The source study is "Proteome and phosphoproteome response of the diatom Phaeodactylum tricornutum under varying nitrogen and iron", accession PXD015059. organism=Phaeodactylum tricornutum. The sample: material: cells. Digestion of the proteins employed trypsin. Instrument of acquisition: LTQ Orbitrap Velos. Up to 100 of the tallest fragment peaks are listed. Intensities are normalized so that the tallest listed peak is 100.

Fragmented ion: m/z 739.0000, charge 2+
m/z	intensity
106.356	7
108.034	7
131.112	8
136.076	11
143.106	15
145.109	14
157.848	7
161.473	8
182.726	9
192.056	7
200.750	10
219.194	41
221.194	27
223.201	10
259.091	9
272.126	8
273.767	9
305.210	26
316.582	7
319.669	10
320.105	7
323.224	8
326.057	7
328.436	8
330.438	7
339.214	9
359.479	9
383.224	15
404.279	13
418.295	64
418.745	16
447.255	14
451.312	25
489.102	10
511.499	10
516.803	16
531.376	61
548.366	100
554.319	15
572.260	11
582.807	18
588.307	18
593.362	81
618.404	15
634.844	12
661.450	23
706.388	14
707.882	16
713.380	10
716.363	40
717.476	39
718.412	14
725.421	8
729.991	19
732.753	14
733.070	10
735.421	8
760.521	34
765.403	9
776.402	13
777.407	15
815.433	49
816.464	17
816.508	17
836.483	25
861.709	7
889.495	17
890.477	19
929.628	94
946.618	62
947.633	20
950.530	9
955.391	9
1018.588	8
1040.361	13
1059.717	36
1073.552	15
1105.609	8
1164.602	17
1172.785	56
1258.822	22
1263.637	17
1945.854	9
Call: [iTRAQ8plex]-LISVVIPK[iTRAQ8plex] [secure]
Mods: an iTRAQ 8-plex tag on the N-terminus and an iTRAQ 8-plex tag on K8; Calculated monoisotopic mass: 1475.9901 Da; Precursor error: -3.1 ppm; Matched intensity: 34%; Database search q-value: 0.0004; Observed mass: 1475.985 Da; Residues whose order the peaks leave open: none
Peak annotations:
| m/z | ion |
|---|---|
| 548.366 | y2 |
| 929.628 | b6 |
| 418.295 | b1 |
| 946.618 | y6 |
| 531.376 | b2 |
| 717.476 | b4 |
| 760.521 | y4 |
| 305.210 | intact tag |
| 451.312 | y1 |
| 661.450 | y3 |
| 729.991 | prec-H2O++ |
| 618.404 | b3 |